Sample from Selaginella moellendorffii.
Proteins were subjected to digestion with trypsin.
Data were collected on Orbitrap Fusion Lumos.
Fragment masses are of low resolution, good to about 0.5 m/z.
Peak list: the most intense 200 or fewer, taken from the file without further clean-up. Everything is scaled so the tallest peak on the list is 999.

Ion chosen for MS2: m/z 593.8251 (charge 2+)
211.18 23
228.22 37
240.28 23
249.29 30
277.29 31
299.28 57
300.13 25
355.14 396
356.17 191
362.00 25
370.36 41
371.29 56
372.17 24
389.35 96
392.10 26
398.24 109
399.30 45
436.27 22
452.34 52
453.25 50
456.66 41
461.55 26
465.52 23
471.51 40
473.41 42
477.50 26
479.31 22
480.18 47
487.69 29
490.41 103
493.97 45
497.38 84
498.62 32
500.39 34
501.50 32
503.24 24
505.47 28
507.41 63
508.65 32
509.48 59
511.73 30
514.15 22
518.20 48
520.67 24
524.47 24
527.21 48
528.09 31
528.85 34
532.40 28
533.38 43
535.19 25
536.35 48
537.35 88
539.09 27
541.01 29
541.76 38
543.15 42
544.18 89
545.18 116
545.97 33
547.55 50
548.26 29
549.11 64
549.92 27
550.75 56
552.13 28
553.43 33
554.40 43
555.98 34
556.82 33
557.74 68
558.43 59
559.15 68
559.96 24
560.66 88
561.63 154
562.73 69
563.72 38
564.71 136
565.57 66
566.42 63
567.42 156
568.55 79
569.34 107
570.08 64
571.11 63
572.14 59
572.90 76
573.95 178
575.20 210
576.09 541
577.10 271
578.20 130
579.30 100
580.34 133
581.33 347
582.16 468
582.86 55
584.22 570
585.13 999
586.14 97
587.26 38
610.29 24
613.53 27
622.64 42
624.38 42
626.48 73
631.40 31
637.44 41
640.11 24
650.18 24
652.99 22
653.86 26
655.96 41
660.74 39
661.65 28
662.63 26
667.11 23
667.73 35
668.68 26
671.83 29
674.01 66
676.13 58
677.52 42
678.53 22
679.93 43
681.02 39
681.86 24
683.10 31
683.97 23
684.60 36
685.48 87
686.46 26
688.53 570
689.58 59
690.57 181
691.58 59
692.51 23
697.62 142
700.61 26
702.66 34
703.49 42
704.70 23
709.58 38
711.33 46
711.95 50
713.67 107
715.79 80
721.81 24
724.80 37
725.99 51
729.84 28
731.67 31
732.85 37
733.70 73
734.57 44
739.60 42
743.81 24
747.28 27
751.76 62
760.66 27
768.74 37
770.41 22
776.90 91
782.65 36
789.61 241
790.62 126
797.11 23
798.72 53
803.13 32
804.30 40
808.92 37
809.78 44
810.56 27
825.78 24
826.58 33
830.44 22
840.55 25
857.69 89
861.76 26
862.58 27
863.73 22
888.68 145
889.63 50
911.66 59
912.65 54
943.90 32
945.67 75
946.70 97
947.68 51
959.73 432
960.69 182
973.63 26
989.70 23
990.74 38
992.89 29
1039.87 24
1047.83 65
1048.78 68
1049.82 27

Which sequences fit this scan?
VQAVVEATNQK
How sure: confident, 99%
Also possible: nothing close

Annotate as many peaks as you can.
precursor-H2O++ at 585.13; y9 at 959.73; y7 at 789.61; y9 isotope at 960.69; y6 at 690.57; y5 at 561.63; y8 at 888.68; b7 at 697.62; y7 isotope at 790.62; y4 at 490.41; y3 at 389.35; b5 at 497.38; y5 isotope at 562.73; y6 isotope at 691.58; b8 at 798.72; y8 isotope at 889.63

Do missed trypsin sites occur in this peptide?
It has none.

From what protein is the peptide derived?
TFIID subunit TAF5 NTD2 domain-containing protein (SELMODRAFT_90562, D8RD83), residues 156 to 166 (not unique: other genes encoding it, 1).